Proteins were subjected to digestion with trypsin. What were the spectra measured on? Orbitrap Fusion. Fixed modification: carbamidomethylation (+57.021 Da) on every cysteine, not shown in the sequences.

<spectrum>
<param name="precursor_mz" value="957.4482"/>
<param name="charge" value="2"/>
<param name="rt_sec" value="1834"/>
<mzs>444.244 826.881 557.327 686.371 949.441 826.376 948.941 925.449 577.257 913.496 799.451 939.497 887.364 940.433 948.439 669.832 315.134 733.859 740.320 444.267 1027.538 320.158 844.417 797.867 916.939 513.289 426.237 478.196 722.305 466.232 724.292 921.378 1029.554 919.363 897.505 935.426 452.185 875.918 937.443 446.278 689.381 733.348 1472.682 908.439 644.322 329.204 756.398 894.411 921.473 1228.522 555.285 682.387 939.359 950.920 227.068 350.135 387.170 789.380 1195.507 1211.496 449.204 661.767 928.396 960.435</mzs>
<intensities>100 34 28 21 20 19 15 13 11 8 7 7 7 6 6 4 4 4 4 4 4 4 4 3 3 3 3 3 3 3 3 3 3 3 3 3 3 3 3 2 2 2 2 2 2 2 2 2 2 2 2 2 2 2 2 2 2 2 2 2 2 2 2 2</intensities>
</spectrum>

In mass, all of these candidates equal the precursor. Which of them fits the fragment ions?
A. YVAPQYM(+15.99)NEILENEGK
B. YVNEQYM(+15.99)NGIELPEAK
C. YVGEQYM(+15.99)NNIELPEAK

C
b and y ions matched: 3 for A, 7 for B and 16 for C.

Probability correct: 99%
Ion assignments: [(320.158, "b3"), (426.237, "y4-H2O"), (444.244, "y4"), (449.204, "b4"), (557.327, "y5"), (577.257, "b5"), (686.371, "y6"), (722.305, "b6-H2O"), (733.348, "y12++"), (740.320, "b6"), (797.867, "y13++"), (799.451, "y7"), (826.376, "y14++"), (826.881, "y14++ isotope"), (875.918, "y15++"), (887.364, "b7"), (913.496, "y8"), (925.449, "parent-CH4SO++"), (948.439, "parent-H2O++"), (948.941, "parent-NH3++"), (949.441, "parent-NH3++ isotope"), (1027.538, "y9"), (1211.496, "b10-NH3"), (1228.522, "b10")]